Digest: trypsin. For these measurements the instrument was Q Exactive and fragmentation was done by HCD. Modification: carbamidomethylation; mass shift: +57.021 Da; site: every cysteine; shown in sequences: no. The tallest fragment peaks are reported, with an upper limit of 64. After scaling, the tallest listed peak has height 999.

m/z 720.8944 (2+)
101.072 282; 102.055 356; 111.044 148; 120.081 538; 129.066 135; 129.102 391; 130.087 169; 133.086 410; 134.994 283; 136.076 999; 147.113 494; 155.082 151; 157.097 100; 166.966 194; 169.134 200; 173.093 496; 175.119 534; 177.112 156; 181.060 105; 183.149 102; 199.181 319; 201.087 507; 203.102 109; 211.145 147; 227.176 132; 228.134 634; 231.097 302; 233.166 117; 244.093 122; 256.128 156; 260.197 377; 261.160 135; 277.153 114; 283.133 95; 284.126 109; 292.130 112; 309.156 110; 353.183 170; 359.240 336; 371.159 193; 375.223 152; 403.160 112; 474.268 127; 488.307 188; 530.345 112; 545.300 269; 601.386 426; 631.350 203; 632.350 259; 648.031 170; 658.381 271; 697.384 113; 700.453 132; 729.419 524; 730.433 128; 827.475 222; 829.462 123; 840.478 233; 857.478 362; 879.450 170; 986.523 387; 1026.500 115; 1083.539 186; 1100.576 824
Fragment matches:
101.072: Imm-Q
102.055: Imm-E
175.119: y1
228.134: b3
359.240: y3
474.268: y4
545.300: y5
658.381: y6
729.419: y7
857.478: y8
879.450: b9-NH3
986.523: y9
1083.539: y10-NH3
1100.576: y10
Rank 1: GGLINEQALADALR
Confidence: secure
Modifications: none | Formula: C61H105N19O21 | Calculated monoisotopic mass: 1439.7732 Da | Bond coverage: 10 of 13 | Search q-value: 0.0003 | Order not shown by the fragments: G1-L3, A12-L13